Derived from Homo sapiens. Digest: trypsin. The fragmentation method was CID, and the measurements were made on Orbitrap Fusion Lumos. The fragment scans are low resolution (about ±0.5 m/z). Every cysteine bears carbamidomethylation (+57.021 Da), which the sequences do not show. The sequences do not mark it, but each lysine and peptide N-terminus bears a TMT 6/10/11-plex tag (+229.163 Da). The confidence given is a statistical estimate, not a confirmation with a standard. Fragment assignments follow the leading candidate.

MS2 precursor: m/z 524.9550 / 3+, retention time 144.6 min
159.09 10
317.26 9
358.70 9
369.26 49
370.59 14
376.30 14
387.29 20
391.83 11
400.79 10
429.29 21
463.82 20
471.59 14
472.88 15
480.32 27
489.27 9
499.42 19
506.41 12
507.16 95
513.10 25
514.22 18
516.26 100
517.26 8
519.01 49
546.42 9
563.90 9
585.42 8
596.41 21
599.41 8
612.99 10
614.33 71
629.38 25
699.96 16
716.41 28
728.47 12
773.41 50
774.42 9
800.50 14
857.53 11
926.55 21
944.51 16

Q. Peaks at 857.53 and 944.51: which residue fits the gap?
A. Between the peaks lies a gap of 86.98, matching serine (S), for which the residue mass is 87.03.

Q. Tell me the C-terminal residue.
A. R = arginine.

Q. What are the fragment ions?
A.
516.26: y4+
614.33: b4+
773.41: y7+
369.26: y3+
519.01: prec-H2O+++
716.41: y6+
480.32: y8++
629.38: y5+
926.55: b7-H2O+
429.29: b6++
596.41: b4-H2O+
463.82: b7-H2O++
387.29: y7++ or y10+++
499.42: a3+
944.51: b7+
699.96: b11++
472.88: b7++
800.50: b5+
857.53: b6+
159.09: Imm-W
358.70: y6++
317.26: b1+
774.42: y7+ iso1
517.26: y4+ iso1

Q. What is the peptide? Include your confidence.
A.
- SPLSWGSLFGHR 99%

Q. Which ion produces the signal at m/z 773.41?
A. m/z 773.41 is y7+: the last 7 residues (GSLFGHR), charge 1+.

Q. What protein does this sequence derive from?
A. Solute carrier family 35 member E2B (SLC35E2B, P0CK96), residues 25 to 36; the same sequence is also encoded elsewhere (other genes: 1).

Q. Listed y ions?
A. y3, y4, y5, y6, y7 and y8.

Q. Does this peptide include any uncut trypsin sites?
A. Zero.